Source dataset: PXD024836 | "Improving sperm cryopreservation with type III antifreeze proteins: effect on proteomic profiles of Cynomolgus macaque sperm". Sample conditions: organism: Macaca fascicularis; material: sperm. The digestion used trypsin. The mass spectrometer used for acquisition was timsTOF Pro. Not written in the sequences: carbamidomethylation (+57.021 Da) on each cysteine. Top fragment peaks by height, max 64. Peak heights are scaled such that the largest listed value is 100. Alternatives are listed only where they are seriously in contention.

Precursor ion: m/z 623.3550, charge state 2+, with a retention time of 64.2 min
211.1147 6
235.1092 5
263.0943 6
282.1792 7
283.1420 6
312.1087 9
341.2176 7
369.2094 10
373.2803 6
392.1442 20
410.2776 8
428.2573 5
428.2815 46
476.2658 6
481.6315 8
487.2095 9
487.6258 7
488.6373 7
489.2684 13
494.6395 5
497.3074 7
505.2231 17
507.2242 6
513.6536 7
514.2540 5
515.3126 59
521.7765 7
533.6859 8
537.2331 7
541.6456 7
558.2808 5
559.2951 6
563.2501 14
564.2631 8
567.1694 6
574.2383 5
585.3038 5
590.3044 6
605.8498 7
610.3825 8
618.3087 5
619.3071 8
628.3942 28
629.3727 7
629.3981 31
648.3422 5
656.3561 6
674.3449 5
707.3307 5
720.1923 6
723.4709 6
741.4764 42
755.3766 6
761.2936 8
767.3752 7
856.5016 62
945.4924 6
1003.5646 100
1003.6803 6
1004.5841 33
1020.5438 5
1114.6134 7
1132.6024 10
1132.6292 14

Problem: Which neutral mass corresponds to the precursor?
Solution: The expression (m/z − 1.00728) × 2 evaluates to 1244.695 Da.

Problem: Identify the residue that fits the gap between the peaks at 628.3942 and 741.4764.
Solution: With a residue mass of 113.0841, leucine or isoleucine (L/I) matches the gap of 113.0822.

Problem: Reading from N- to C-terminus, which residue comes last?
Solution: Lysine (K)

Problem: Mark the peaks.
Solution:
282.1792: int PAI
369.2094: int LSPA
428.2815: y4
487.2095: b4-H2O
489.2684: int FDLL
497.3074: y5-H2O
505.2231: b4
515.3126: y5
610.3825: y6-H2O
618.3087: b5
628.3942: y6
723.4709: y7-H2O
741.4764: y7
856.5016: y8
1003.5646: y9
1114.6134: y10-H2O
1132.6024: y10

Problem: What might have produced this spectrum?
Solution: LEFDLLSPAIK, very strong, 99%